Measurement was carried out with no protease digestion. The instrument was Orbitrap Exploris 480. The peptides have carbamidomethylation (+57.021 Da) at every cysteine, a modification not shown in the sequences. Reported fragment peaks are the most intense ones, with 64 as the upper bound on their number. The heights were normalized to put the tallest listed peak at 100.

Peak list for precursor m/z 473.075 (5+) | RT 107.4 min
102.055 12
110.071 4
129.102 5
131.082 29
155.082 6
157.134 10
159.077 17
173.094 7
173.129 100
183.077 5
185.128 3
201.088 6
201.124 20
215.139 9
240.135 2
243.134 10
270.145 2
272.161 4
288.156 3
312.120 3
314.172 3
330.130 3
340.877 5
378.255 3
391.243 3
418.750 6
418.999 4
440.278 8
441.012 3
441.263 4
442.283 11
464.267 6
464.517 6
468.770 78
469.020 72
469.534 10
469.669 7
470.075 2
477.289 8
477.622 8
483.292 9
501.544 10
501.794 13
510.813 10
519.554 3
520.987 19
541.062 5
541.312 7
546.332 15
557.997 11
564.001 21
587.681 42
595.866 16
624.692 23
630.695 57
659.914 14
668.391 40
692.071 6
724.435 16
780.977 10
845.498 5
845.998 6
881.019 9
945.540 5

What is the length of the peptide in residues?
It has 21 residues.

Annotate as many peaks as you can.
102.055: immonium E
110.071: immonium H
131.082: int SA-CO
157.134: int AI-CO
159.077: int SA
173.094: int EA-CO
173.129: a2
183.077: int EA-H2O
185.128: int AI
201.088: int EA
201.124: b2
215.139: int IE-CO
243.134: int IE
270.145: b3-H2O
272.161: int LSA
288.156: b3
312.120: int EAE-H2O
314.172: int AIE
330.130: int EAE
340.877: y8^3+
378.255: y6^2+
440.278: y11^3+
442.283: y7^2+
469.669: precursor-NH3^5+
483.292: y12^3+
510.813: y8^2+
520.987: y13^3+
546.332: y9^2+
564.001: y14^3+
587.681: y15^3+
595.866: y10^2+
630.695: y16^3+
659.914: y11^2+
668.391: y17^3+
692.071: y18^3+
724.435: y12^2+
780.977: y13^2+
845.498: y14^2+
845.998: y14^2+ iso1
881.019: y15^2+
945.540: y16^2+

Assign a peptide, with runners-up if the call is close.
SLSAIEAELEKVAHQLQALRR-[Amidated], probability 0.99

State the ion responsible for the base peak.
m/z 173.129 is due to a2, that is, the first 2 residues (SL), charge 1+, minus CO.